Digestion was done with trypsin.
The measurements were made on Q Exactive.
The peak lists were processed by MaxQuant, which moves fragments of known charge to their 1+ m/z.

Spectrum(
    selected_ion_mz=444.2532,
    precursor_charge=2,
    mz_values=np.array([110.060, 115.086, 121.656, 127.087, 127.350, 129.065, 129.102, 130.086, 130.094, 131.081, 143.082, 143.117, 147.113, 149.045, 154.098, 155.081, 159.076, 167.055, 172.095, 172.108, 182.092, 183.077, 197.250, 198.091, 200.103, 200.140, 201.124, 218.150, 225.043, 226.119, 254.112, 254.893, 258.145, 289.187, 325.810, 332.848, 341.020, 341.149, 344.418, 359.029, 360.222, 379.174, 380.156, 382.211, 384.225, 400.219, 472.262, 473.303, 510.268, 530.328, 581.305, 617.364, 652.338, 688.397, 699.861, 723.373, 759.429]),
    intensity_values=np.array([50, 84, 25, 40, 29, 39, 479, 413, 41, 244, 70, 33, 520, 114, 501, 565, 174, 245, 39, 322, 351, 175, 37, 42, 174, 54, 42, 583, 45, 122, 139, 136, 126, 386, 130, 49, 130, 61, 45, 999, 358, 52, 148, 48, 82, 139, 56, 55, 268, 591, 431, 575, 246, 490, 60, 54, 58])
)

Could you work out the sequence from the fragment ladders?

Precursor m/z 444.2532, charge 2+, neutral mass 886.492 Da.

y-ion ladder, read starting at the C-terminus, from H2O plus a proton (19.018):
y1 147.113: +128.095 = K
y2 218.150: +71.037 = A
y3 289.187: +71.037 = A
y4 360.222: +71.035 = A
y5 473.303: +113.081 = L/I
y6 530.328: +57.025 = G
y7 617.364: +87.036 = S
y8 688.397: +71.033 = A
y9 759.429: +71.032 = A
From the last y ion to the whole peptide (MH+): 128.07 = Q

Peptide matched to the spectrum: QAASGLAAAK, computed mass 886.487 Da. Caveat: nothing in these steps tells L from I.

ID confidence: near certain, 99%
Assigned peaks:
  115.086 internal AA-CO
  129.102 y1-H2O+
  130.086 y1-NH3+
  131.081 internal AS-CO
  143.082 internal AA
  147.113 y1+
  159.076 internal AS
  172.108 a2+
  182.092 b2-H2O+
  183.077 b2-NH3+
  200.103 b2+
  200.140 y2-H2O+
  201.124 y2-NH3+
  218.150 y2+
  254.112 b3-NH3+
  258.145 internal SGL
  289.187 y3+
  341.149 b4-NH3+
  360.222 y4+
  473.303 y5+
  510.268 b6-H2O+
  530.328 y6+
  581.305 b7-H2O+
  617.364 y7+
  652.338 b8-H2O+
  688.397 y8+
  723.373 b9-H2O+
  759.429 y9+